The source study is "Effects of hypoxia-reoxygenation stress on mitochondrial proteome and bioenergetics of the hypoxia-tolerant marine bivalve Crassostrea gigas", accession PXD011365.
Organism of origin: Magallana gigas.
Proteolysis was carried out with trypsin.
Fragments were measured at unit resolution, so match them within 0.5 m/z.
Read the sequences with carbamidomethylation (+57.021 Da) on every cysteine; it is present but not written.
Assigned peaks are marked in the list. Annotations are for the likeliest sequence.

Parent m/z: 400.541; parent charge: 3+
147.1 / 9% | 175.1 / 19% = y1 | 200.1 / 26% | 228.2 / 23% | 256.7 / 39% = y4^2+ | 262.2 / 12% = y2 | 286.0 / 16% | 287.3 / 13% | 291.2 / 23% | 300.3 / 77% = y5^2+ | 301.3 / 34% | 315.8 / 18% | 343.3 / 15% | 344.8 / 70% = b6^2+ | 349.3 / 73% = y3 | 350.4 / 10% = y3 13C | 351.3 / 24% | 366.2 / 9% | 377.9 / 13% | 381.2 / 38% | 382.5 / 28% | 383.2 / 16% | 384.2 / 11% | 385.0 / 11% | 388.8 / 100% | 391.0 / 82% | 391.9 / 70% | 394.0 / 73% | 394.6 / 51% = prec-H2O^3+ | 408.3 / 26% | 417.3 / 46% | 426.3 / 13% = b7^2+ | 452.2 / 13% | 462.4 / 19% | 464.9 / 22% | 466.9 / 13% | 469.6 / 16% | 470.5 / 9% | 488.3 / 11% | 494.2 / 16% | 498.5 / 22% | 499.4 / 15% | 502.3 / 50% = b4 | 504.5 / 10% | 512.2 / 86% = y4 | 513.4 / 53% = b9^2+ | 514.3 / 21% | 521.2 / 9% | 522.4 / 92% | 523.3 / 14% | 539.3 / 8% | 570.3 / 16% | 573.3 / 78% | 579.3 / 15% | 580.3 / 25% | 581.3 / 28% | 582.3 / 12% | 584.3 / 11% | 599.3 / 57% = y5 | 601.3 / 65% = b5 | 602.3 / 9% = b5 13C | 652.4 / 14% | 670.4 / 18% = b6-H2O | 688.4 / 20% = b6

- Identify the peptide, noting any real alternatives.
  KLEMVSYSSR
Probability: 99%

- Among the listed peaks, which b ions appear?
  b4, b5, b6, b7 and b9.